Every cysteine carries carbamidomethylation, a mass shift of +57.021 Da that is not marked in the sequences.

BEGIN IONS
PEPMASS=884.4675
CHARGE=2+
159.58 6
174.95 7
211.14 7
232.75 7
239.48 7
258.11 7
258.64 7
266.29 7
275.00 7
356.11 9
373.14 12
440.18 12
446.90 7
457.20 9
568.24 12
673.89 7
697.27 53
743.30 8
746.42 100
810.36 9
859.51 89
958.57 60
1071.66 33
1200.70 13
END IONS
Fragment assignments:
| m/z | ion |
|---|---|
| 746.42 | y6 |
| 859.51 | y7 |
| 958.57 | y8 |
| 697.27 | b6 |
| 1071.66 | y9 |
| 1200.70 | y10 |
| 568.24 | b5 |
| 440.18 | b4 |
| 373.14 | int. DQE |
| 810.36 | b7 |
| 457.20 | int. NVDQ |
| 211.14 | int. LP |
| 258.11 | int. QE |
Best match: [Gln->pyro-Glu]-QNVDQELVLPFVVER
Probability: 0.90
Competing matches: none
Molecular formula: C80H126N20O25 | Theoretical neutral mass: 1766.9203 Da | Precursor error: +0.1 ppm | Explained intensity: 84% | Cleavages seen: 6 of 14 | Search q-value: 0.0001 | Taxon: Trichoplusia ni | Neutral mass: 1766.920 Da | Stretches of unproven order: Q1-D4, P10-R15

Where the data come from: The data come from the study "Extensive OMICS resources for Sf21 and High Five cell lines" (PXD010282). Species listed for the study: Spodoptera frugiperda and Trichoplusia ni. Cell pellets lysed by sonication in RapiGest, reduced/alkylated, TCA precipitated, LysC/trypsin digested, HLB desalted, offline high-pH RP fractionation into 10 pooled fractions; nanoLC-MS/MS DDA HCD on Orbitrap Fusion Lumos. Sample conditions: strain: High Five; material: cells; extract: tryptic peptides, high pH reversed-phase prefractionated; method: MaxQuant Andromeda peak list, HCD FTMS. Peptides were generated by digestion with trypsin. Note that fragments of known charge are reported as if singly charged.